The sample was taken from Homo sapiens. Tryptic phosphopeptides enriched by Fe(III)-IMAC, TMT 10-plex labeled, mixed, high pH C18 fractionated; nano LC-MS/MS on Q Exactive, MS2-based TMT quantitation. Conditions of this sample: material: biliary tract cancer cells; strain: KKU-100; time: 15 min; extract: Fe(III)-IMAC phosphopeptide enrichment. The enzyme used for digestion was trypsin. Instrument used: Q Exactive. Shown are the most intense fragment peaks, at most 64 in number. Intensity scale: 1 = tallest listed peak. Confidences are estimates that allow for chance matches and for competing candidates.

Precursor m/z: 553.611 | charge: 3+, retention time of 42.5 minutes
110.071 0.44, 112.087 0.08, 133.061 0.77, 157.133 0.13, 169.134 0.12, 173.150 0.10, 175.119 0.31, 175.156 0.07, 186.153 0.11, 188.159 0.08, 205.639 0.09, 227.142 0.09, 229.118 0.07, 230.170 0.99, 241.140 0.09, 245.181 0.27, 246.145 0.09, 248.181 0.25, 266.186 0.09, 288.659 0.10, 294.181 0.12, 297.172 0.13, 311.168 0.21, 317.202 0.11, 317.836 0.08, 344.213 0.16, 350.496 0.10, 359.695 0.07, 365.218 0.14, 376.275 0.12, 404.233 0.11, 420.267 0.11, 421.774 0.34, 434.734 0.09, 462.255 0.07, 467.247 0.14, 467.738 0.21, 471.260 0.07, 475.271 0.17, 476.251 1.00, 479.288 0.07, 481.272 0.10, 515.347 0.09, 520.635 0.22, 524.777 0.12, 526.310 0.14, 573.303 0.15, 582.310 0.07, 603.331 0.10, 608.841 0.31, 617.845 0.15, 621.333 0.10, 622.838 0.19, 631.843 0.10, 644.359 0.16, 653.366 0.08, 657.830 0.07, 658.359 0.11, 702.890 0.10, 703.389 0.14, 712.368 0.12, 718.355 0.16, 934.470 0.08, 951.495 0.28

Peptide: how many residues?
13 residues long.

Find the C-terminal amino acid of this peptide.
N, that is, asparagine.

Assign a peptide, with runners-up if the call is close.
[TMT6plex]-NHSGSRT[Phospho]PPVALN - probable

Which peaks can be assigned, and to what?
- 133.061: y1
- 246.145: y2
- 344.213: b1
- 481.272: b2
- 241.140: b2++
- 434.734: b6++
- 229.118: y2-NH3
- 951.495: b7-H3PO4
- 476.251: b7-H3PO4++
- 524.777: b8-H3PO4++
- 573.303: b9-H3PO4++
- 622.838: b10-H3PO4++
- 658.359: b11-H3PO4++
- 294.181: internal PPV
- 365.218: internal PPVA
- 110.071: Imm-H
- 112.087: Imm-R-NH3
- 230.170: whole tag

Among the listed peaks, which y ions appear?
y1 and y2.

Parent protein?
Serine/arginine repetitive matrix protein 2 (SRRM2, Q9UQ35), residues 2098 to 2110.